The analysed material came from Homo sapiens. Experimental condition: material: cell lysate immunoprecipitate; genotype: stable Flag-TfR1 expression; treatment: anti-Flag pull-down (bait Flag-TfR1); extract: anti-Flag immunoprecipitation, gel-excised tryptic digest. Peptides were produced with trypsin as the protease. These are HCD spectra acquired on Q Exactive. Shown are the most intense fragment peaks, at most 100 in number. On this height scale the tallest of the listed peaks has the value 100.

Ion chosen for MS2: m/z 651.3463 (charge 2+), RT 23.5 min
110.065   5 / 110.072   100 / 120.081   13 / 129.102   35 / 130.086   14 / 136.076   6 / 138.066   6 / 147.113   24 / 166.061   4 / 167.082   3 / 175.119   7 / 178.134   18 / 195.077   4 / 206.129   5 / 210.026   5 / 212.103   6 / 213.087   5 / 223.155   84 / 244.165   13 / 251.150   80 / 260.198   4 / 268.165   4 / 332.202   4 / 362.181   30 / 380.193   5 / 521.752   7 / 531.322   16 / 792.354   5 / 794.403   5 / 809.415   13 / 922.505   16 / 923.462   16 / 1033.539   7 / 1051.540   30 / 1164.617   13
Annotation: 147.113 (y1+ +K) | 260.198 (y2+ +L) | 531.322 (y4+ +RD) | 809.415 (y6+ +YD) | 922.505 (y7+ +L) | 1051.540 (y8+ +E) | 1164.617 (y9+ +L) | 251.150 (b2+ +HL) | 380.193 (b3+ +E) | 521.752 (b8++) | 129.102 (y1-H2O+) | 130.086 (y1-NH3+) | 1033.539 (y8-H2O+) | 362.181 (b3-H2O+) | 223.155 (a2+) | 110.072 (imm. H) | 136.076 (imm. Y)
Possible identities:
  HLELYDRDLK, probability 0.99
Mods: none | Elemental formula: C58H92N16O18 | Theoretical neutral mass: 1300.6776 Da | Precursor mass error: +0.4 ppm | Share of listed intensity explained: 79% | Backbone bonds with an ion: 7 of 9 | From protein: U3 small nucleolar RNA-associated protein 15 homolog (UTP15, Q8TED0) | Precursor neutral mass: 1300.678 Da | Residues the ladder does not order: Y5-D6, R7-D8